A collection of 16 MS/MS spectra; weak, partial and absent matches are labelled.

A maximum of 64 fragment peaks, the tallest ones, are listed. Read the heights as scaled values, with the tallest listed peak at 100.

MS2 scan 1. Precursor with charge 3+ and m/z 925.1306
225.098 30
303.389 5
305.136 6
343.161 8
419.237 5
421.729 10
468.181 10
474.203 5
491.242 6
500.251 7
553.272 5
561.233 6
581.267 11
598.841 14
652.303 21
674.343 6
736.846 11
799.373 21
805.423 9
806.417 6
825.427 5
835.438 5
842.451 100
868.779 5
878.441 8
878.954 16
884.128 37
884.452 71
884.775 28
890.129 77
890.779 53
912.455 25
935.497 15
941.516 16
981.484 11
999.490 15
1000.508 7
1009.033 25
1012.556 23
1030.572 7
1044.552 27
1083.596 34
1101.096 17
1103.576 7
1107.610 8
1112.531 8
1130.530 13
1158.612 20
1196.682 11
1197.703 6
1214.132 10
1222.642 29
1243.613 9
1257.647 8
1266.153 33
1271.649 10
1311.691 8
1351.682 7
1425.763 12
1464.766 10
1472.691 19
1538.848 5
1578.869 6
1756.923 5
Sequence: HSQDLAFLSMLNDIAAVPATAMPFRG
Posterior probability: 90%
Mods: none
Calculated monoisotopic mass: 2772.3727 Da
Explained intensity: 26%
Bonds covered: 10 of 25
Labelled peaks:
- 225.10: b2
- 343.16: LND internal
- 468.18: b4
- 474.20: MLND internal
- 491.24: b9-H2O++
- 500.25: b9++
- 553.27: a5
- 581.27: b5
- 652.30: b6
- 736.85: b13++
- 799.37: b7
- 878.95: y17-H2O++
- 912.46: b8
- 981.48: b9-H2O
- 999.49: b9
- 1130.53: b10
- 1243.61: b11
- 1266.15: y24-H2O++
- 1472.69: b13

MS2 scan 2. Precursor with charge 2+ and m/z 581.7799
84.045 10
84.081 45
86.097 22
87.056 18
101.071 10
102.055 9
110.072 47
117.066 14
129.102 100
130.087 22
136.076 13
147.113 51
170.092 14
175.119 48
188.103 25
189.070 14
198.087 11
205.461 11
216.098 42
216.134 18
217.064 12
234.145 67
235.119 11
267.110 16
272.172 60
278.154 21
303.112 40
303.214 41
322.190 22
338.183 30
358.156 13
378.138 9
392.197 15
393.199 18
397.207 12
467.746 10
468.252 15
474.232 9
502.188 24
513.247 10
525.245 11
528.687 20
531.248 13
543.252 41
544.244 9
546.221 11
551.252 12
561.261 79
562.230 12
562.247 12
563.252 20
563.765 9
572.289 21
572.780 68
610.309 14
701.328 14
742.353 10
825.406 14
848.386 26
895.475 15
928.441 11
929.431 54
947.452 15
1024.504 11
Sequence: (cam)-SAVGHEYQSK
Posterior probability: 30%
Labelled peaks:
- 84.05: imm. E-H2O
- 84.08: imm. K-NH3
- 101.07: imm. Q
- 102.06: imm. E
- 110.07: imm. H
- 117.07: a1
- 129.10: y1-H2O
- 130.09: y1-NH3
- 136.08: imm. Y
- 147.11: y1
- 188.10: a2
- 198.09: b2-H2O
- 216.10: b2
- 216.13: y2-H2O
- 234.15: y2
- 474.23: y8++
- 848.39: y7
- 947.45: y8

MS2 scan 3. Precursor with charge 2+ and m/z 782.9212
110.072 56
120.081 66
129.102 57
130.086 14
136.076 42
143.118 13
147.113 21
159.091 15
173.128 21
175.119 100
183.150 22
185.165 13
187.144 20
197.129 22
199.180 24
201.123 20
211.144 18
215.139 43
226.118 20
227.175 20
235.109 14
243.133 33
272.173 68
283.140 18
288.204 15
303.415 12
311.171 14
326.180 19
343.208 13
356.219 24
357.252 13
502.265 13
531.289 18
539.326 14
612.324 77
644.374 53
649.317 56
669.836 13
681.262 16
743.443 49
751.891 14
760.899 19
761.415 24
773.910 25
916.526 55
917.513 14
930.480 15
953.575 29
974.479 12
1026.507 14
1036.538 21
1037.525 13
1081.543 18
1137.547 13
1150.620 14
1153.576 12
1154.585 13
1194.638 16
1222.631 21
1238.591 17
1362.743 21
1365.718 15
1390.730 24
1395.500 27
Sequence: no peptide assigned

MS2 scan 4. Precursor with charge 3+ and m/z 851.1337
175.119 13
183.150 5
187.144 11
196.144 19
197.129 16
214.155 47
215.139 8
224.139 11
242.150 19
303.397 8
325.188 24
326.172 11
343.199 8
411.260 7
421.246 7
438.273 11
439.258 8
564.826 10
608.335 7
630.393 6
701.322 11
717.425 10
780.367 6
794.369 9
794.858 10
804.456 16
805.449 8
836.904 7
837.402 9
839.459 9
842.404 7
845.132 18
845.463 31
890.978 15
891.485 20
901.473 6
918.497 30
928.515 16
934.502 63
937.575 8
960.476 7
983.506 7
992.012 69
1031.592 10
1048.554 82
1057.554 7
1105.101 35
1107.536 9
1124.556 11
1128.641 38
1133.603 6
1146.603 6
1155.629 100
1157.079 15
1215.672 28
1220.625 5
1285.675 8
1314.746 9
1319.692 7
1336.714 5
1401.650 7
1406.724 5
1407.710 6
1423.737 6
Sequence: no reliable match

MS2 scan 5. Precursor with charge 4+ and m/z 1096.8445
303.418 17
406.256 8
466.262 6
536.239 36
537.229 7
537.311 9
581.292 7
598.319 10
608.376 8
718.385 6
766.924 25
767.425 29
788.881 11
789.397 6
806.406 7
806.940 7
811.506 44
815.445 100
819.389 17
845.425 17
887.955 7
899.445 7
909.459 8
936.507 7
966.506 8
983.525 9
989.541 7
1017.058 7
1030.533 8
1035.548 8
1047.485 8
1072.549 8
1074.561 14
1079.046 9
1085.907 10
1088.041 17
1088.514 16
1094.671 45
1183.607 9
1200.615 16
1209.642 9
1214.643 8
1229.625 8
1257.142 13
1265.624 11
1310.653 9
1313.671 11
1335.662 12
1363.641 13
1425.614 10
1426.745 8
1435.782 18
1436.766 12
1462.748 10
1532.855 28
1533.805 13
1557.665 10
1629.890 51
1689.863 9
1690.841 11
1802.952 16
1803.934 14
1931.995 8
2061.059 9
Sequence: unidentified

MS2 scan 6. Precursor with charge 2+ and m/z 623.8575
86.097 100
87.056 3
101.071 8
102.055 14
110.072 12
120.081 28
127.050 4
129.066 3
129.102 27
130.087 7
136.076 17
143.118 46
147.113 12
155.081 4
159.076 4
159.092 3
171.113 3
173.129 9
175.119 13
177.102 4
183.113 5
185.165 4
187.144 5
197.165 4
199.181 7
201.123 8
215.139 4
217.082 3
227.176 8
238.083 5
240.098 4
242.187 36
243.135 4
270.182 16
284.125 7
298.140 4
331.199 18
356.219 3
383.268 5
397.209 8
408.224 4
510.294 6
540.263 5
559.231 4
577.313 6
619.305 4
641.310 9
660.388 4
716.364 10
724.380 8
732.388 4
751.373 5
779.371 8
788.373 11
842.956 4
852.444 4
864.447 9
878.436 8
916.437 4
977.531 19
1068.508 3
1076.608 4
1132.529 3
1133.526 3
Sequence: (cam)-IVILEYQPSK
Posterior probability: 85%
Mods: carbamidomethylation on the N-terminus
Calculated monoisotopic mass: 1245.6969 Da
Explained intensity: 58%
Bonds covered: 5 of 9
Labelled peaks:
- 86.10: imm. L/I
- 101.07: imm. Q
- 102.06: imm. E
- 129.10: y1-H2O
- 130.09: y1-NH3
- 136.08: imm. Y
- 143.12: a1
- 147.11: y1
- 171.11: b1
- 199.18: IL-CO internal
- 215.14: LE-CO internal
- 227.18: IL internal
- 242.19: a2
- 243.14: LE internal
- 270.18: b2
- 331.20: y3
- 356.22: ILE internal
- 383.27: b3
- 864.45: y7
- 977.53: y8
- 1076.61: y9

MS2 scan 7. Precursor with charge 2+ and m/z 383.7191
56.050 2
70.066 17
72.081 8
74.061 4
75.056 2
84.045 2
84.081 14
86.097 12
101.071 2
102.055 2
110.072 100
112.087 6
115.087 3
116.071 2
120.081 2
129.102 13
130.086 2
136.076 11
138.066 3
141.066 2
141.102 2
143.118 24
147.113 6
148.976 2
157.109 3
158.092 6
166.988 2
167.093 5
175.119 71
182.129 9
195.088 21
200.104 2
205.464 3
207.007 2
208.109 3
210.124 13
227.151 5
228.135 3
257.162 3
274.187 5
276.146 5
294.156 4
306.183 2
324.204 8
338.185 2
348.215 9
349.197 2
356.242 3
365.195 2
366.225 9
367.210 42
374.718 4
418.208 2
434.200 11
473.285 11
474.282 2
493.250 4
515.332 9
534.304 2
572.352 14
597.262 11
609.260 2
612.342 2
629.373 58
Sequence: HGVAQVR
Posterior probability: 99%
Mods: none
Calculated monoisotopic mass: 765.4246 Da
Explained intensity: 55%
Bonds covered: 6 of 6
Labelled peaks:
- 72.08: imm. V
- 84.05: imm. Q-NH3
- 101.07: imm. Q
- 110.07: imm. H
- 112.09: imm. R-NH3
- 157.11: y1-H2O
- 158.09: y1-NH3
- 167.09: a2
- 175.12: y1
- 195.09: b2
- 200.10: AQ internal
- 228.14: QV internal
- 257.16: y2-NH3
- 274.19: y2
- 276.15: b3-H2O
- 294.16: b3
- 365.20: b4
- 374.72: parent-H2O++
- 473.29: y4
- 493.25: b5
- 572.35: y5
- 612.34: y6-NH3
- 629.37: y6

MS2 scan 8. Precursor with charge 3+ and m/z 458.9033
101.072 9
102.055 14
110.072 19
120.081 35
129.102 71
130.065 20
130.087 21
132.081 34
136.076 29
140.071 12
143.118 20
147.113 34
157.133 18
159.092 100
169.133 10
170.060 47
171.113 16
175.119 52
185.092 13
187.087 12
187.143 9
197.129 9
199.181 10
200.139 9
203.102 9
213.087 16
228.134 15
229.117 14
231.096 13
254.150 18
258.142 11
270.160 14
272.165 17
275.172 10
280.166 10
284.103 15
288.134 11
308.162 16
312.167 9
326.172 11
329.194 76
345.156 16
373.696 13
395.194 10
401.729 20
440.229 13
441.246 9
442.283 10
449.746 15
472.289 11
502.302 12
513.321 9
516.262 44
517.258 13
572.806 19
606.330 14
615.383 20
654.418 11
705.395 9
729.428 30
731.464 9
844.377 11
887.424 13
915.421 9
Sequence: ETIDAVPNAIPGR with a sodium ion in place of a proton (+21.982 Da); the site is not settled
Posterior probability: 90%
Labelled peaks:
- 102.06: a1
- 175.12: y1
- 203.10: a2
- 213.09: b2-H2O
- 231.10: b2
- 312.17: y3-NH3
- 326.17: b3-H2O
- 329.19: y3
- 442.28: y4
- 513.32: y5
- 516.26: y10++
- 572.81: y11++
- 844.38: b8-H2O
- 915.42: b9-H2O

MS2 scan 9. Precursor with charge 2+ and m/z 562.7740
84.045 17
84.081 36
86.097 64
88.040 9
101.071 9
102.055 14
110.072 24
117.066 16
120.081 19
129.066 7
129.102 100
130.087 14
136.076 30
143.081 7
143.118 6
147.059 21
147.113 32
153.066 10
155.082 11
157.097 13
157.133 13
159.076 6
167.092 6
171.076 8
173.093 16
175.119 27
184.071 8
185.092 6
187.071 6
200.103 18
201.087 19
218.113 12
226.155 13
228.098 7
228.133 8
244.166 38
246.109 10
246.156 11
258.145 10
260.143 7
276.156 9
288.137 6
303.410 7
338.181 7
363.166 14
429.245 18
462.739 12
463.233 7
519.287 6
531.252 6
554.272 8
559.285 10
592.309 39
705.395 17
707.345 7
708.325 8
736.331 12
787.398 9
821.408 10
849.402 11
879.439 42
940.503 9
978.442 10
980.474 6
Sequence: (cam)-STC(pam)IYGGAPK
Posterior probability: 70%
Labelled peaks:
- 84.08: imm. K-NH3
- 86.10: imm. L/I
- 117.07: a1
- 129.10: y1-H2O
- 130.09: y1-NH3
- 136.08: imm. Y
- 147.11: y1
- 218.11: a2
- 226.16: y2-H2O
- 228.10: b2-H2O
- 244.17: y2
- 246.11: b2
- 429.25: y5
- 592.31: y6
- 705.40: y7
- 879.44: y8
- 978.44: b9

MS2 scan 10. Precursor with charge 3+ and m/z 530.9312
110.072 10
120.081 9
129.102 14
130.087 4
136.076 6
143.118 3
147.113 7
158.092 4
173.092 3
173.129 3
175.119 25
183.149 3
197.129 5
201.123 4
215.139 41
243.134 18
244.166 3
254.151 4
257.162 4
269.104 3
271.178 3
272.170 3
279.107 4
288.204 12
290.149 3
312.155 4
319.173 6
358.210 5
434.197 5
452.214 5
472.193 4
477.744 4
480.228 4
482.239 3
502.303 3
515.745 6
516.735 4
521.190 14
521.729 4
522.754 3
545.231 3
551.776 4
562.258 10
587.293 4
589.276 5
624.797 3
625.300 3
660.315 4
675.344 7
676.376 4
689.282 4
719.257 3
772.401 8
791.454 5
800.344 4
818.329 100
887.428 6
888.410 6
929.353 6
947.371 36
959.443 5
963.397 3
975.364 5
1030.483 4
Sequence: ATVAAFAASEGHS(-h2o)HPR
Posterior probability: 30%
Could also be: ATVAAFAASE(-h2o)GHSHPR [30%]; ATVAAFAAS(-h2o)EGHSHPR [25%]
These differ only in where the modification sits.
Labelled peaks for the leading candidate:
- 110.07: imm. H
- 120.08: imm. F
- 158.09: y1-NH3
- 173.09: b2
- 175.12: y1
- 244.17: a3
- 254.15: b3-H2O
- 272.17: y2
- 290.15: AAF internal
- 480.23: y9++
- 515.75: y10++
- 589.28: y11++
- 624.80: y12++
- 625.30: y12++ M+1
- 660.32: b14++
- 772.40: b9-H2O
- 888.41: y8
- 959.44: y9
- 1030.48: y10

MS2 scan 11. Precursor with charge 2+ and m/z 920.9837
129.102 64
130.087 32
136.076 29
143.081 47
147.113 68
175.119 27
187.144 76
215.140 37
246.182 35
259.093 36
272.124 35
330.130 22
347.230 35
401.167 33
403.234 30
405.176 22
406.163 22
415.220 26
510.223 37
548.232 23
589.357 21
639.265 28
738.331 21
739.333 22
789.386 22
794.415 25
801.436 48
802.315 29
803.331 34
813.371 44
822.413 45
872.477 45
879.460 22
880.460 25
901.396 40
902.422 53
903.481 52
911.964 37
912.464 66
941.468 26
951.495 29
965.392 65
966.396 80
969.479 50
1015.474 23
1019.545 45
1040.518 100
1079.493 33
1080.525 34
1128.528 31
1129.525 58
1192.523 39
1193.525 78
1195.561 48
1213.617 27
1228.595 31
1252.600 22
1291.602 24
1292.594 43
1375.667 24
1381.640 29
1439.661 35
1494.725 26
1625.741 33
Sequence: unknown

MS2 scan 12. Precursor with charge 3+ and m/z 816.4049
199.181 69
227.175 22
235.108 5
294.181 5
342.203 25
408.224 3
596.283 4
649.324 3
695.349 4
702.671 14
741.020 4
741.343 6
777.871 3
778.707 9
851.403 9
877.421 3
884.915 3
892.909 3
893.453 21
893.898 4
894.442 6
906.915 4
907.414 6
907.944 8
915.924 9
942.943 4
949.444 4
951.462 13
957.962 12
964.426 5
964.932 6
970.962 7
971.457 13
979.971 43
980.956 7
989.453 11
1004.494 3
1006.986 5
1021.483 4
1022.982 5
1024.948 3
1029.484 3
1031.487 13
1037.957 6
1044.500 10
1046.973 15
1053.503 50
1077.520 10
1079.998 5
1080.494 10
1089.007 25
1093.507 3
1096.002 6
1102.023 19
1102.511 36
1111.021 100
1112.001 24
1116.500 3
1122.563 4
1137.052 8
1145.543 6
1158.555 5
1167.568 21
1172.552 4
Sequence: no reliable match

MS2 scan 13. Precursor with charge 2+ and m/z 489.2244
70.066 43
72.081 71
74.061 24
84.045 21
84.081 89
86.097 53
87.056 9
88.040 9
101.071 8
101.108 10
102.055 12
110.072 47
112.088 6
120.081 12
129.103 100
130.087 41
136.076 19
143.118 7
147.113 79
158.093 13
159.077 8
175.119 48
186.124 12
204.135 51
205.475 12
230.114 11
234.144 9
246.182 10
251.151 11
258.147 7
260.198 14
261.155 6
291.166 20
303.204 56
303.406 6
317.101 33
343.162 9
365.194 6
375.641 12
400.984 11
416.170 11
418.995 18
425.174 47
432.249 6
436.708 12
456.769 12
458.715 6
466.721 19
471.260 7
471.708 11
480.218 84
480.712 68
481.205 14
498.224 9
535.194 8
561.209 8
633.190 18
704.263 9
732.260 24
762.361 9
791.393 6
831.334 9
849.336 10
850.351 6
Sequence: HLNDDVVK + a calcium ion in place of two protons (+37.947 Da) (site open)
Posterior probability: 90%
Labelled peaks:
- 72.08: imm. V
- 84.08: imm. K-NH3
- 86.10: imm. L/I
- 87.06: imm. N
- 88.04: imm. D
- 101.11: imm. K
- 110.07: imm. H
- 129.10: y1-H2O
- 130.09: y1-NH3
- 147.11: y1
- 246.18: y2
- 251.15: b2
- 317.10: b5++
- 343.16: LND internal
- 365.19: b3
- 416.17: b7++
- 480.22: b4
- 480.71: parent-NH3++
- 498.22: y4
- 633.19: b5
- 704.26: a6
- 732.26: b6
- 831.33: b7

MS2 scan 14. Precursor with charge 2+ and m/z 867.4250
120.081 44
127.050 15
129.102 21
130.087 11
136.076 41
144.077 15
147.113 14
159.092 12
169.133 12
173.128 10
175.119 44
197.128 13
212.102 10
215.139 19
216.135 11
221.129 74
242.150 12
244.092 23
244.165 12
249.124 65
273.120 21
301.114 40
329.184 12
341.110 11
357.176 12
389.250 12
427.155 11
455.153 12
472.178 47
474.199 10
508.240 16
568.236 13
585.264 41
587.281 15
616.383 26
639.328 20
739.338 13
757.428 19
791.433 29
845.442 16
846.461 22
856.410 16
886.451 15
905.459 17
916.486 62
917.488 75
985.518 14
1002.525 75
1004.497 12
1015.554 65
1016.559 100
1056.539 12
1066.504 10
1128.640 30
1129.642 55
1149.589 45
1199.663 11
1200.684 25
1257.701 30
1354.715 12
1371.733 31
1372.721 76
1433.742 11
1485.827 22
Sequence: no reliable match

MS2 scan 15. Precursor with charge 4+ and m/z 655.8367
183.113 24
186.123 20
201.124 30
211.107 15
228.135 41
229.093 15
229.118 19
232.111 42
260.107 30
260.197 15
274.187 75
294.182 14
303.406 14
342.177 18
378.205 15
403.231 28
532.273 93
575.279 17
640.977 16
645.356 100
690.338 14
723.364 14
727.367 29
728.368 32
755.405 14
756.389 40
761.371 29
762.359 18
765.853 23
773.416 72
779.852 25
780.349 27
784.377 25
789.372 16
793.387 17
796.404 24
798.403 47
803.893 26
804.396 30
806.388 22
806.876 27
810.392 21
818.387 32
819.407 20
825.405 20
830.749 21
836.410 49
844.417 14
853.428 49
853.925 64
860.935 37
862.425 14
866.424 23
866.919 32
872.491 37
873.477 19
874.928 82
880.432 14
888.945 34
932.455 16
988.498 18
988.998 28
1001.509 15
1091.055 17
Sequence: INNVIDNLIVAPGTFEVQIEEVR and a calcium ion in place of two protons (+37.947 Da), position not fixed by the fragments
Posterior probability: 40%
Labelled peaks:
- 211.11: b2-NH3
- 228.14: b2
- 274.19: y2
- 342.18: b3
- 378.21: y6-H2O++
- 403.23: y3
- 532.27: y4
- 645.36: y5
- 755.41: y6-H2O
- 756.39: y6-NH3
- 773.42: y6
- 806.39: y14++
- 853.93: y15-H2O++
- 872.49: y7

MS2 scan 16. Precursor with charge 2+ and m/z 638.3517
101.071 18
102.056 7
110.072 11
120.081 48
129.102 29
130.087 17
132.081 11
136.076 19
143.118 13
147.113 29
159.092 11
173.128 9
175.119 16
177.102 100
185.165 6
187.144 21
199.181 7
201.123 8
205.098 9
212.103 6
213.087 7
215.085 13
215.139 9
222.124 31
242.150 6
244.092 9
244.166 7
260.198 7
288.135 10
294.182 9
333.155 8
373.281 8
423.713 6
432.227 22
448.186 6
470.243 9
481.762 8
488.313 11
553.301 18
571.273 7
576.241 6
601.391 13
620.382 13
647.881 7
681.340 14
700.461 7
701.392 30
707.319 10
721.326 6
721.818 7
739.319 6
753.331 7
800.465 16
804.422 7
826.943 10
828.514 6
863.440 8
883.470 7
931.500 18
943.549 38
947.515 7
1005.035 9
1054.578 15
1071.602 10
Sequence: (cam)-FQDQVLDLLK
Posterior probability: 90%
Mods: carbamidomethylation on the N-terminus
Calculated monoisotopic mass: 1274.6871 Da
Explained intensity: 44%
Bonds covered: 9 of 9
Labelled peaks:
- 101.07: imm. Q
- 120.08: imm. F
- 129.10: y1-H2O
- 130.09: y1-NH3
- 147.11: y1
- 177.10: a1
- 205.10: b1
- 260.20: y2
- 333.16: b2
- 373.28: y3
- 448.19: b3
- 488.31: y4
- 576.24: b4
- 601.39: y5
- 700.46: y6
- 828.51: y7
- 943.55: y8
- 1054.58: y9-NH3
- 1071.60: y9

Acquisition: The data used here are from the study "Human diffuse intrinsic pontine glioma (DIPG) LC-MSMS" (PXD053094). This sample is of Homo sapiens origin. The study examines how H3.3K27M oncohistones drive CREB5/ID1 expression to sustain stem-like states in diffuse intrinsic pontine glioma cells, and how CREB5 cooperates with BRG1. Flag-tag immunoprecipitation coupled with mass spectrometry was used to identify interaction partners of a Flag-tagged bait, compared with an empty-vector control. Recorded for this sample: material: anti-Flag immunoprecipitate from whole-cell lysate; extract: Flag affinity pull-down, SDS-PAGE gel bands. Enzyme used for proteolysis: trypsin. MS/MS on Q Exactive HF, fragmentation by HCD.